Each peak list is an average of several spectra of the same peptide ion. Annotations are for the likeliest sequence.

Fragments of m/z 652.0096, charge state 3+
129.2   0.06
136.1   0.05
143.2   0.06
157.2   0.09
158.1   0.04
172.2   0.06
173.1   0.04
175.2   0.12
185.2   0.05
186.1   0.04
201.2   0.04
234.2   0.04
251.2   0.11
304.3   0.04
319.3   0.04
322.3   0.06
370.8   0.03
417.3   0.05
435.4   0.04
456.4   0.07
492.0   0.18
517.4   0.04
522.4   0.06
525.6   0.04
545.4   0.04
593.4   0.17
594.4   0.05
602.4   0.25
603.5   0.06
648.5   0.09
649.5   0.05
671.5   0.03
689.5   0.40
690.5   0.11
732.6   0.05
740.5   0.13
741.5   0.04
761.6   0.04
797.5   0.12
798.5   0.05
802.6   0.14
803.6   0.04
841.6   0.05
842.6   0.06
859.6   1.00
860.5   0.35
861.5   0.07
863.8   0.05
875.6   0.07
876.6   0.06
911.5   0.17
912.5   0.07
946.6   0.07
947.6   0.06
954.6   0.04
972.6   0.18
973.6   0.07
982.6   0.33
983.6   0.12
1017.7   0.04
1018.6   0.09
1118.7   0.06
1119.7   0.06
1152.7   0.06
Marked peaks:
mz,ion
157.2,y1-H2O
175.2,y1
251.2,b2
322.3,b3
370.8,b7++
417.3,y3
456.4,b9++
492.0,b10++
545.4,y4
593.4,b6
594.4,b6 isotope
602.4,y5
603.5,y5 isotope
671.5,y6-H2O
689.5,y6
690.5,y6 isotope
740.5,b7
741.5,b7 isotope
797.5,b8
798.5,b8 isotope
802.6,y7
803.6,y7 isotope
841.6,y8-H2O
842.6,y8-NH3
859.6,y8
860.5,y8 isotope
911.5,b9
912.5,b9 isotope
972.6,y9
973.6,y9 isotope
982.6,b10
983.6,b10 isotope
1152.7,b12
Candidate peptides:
* LHAAEAFGNAIGLSGQLER [confident, 99%]
Modified residues: none
Formula: C85H136N26O27
Calculated mass: 1953.0068 Da
Intensity explained: 75%
Bonds covered: 14 of 18
Order taken from the database: L1-H2, A4-A6, L17-E18

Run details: The sample originates from Zea mays. MS2 fragmentation method: HCD. Fragment tolerance: 0.5 m/z.